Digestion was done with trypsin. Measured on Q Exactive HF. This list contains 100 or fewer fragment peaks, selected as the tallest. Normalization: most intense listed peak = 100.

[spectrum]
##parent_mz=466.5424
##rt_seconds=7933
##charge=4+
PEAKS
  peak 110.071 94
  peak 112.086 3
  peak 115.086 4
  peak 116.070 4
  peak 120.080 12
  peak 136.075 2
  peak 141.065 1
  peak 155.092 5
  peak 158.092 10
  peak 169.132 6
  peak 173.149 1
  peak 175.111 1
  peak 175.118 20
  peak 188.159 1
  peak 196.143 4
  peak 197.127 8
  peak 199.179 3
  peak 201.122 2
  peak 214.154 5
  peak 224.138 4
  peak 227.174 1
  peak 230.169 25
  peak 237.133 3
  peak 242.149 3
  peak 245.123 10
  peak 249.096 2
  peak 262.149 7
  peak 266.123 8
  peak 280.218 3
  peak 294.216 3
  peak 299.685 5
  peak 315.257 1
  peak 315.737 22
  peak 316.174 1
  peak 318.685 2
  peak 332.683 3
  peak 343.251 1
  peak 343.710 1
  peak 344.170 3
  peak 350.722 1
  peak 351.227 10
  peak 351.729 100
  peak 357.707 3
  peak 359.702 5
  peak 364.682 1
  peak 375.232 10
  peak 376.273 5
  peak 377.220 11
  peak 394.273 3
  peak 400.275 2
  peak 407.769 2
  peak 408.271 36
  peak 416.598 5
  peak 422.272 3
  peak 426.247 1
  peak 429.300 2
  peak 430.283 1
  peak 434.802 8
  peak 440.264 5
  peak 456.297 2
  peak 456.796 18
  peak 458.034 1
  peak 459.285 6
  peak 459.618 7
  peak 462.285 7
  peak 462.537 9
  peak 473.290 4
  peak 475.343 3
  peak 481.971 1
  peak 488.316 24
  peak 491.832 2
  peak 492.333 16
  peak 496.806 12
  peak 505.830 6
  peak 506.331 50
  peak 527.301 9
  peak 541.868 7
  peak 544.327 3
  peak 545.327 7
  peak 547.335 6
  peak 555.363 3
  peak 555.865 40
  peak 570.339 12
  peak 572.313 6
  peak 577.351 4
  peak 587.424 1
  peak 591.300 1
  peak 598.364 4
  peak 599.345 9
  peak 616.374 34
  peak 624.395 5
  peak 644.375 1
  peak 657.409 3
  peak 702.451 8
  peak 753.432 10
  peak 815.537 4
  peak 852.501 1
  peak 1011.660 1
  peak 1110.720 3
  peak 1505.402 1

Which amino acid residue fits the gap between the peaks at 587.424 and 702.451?
The gap comes to 115.027. The residue that fits is aspartate (D), residue mass 115.027.

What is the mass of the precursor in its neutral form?
Result 1862.140 Da; calc: (m/z − 1.00728) × 4.

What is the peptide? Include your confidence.
#1 [TMT6plex]-K[TMT6plex]DIPVVHQLLSR: 0.99

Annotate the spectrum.
Imm-H at 110.071; Imm-R-NH3 at 112.086; y1-NH3 at 158.092; internal-PV-CO at 169.132; y1 at 175.118; internal-PV at 197.127; internal-LL-CO at 199.179; internal-LS at 201.122; internal-QL-CO at 214.154; internal-LL at 227.174; tag ion at 230.169; internal-VH at 237.133; internal-QL at 242.149; y2-NH3 at 245.123; y2 at 262.149; internal-HQ at 266.123; b1^2+ at 294.216; y5-H2O^2+ at 299.685; b2^2+ at 351.729; y3 at 375.232; y6^2+ at 377.220; b3^2+ at 408.271; b7^3+ at 416.598; y11^3+ at 426.247; b4^2+ at 456.796; b8^3+ at 459.285; b8^3+ M+1 at 459.618; p-NH3^4+ at 462.285; p-NH3^4+ M+1 at 462.537; y4 at 488.316; b5^2+ at 506.331; b6^2+ at 555.865; b1 at 587.424; y5-H2O at 598.364; y5-NH3 at 599.345; y5 at 616.374; b7^2+ at 624.395; b2 at 702.451; y6 at 753.432; b3 at 815.537; y7 at 852.501; b5 at 1011.660; b6 at 1110.720

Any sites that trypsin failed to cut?
1 altogether: after K1.

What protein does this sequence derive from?
Glycylpeptide N-tetradecanoyltransferase 1 (Nmt1, O70310, Mus musculus), residues 344 to 355; the same sequence is also encoded elsewhere (other genes: 1).